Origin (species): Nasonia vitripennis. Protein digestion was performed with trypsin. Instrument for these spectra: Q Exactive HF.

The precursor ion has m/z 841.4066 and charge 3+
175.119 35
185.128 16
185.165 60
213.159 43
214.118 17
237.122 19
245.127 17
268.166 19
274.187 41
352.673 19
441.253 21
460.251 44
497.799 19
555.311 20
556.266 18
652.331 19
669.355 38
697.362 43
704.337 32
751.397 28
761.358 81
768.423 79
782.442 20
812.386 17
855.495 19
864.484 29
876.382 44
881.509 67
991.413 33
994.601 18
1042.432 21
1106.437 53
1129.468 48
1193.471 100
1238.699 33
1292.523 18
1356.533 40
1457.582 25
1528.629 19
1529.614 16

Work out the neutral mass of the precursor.
Computed: 2521.198 Da. Method: (m/z − 1.00728) × 3.

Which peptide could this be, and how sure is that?
- IVENVNVIIATYSDDDGPM(ox)GEVR (99%)

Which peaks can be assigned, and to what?
mz,ion
175.119,y1
185.128,internal IA
185.165,a2
213.159,b2
214.118,internal NV
274.187,y2
352.673,y6++
460.251,y4
555.311,b5
652.331,b6-NH3
669.355,b6
697.362,y7-CH4SO
704.337,y6
751.397,b7-NH3
761.358,y7
768.423,b7
812.386,y8-CH4SO
864.484,b8-NH3
876.382,y8
881.509,b8
991.413,y9
1106.437,y10
1129.468,y11-CH4SO
1193.471,y11
1356.533,y12
1457.582,y13
1528.629,y14